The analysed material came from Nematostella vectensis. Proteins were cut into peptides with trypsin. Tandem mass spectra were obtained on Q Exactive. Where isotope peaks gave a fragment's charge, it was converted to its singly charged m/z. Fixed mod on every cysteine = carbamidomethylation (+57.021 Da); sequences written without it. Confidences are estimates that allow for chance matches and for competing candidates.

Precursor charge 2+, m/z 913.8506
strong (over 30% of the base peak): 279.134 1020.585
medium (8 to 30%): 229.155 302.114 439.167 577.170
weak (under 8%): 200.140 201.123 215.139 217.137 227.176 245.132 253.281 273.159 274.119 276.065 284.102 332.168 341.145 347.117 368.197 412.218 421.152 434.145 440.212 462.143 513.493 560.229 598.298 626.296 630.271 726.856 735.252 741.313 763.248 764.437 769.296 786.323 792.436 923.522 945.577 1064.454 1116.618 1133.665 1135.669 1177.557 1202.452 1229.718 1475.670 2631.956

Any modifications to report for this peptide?
None to report.

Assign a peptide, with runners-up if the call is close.
DWCDWPENVWCPY (high, 99%)

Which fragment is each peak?
274.119 = a_2; 279.134 = y_2; 284.102 = b_2-H2O; 302.114 = b_2; 341.145 = internal PEN; 421.152 = y_3-H2O; 434.145 = a_3; 439.167 = y_3; 440.212 = internal PENV; 462.143 = b_3; 560.229 = internal NVWC; 577.170 = b_4; 626.296 = internal PENVW; 735.252 = a_5; 763.248 = b_5; 786.323 = internal PENVWC; 1064.454 = y_8; 1202.452 = b_9

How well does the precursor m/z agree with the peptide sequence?
By calculation the m/z is 913.8505, which means an error of +0.1 ppm.

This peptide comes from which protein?
Chitin-binding type-2 domain-containing protein (NEMVEDRAFT_v1g180912, A7RQV4), residues 495 to 507.

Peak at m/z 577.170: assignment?
What appears at m/z 577.170 is b_4, namely the first 4 residues (DWCD), charge 1+.

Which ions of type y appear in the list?
y2, y3 and y8.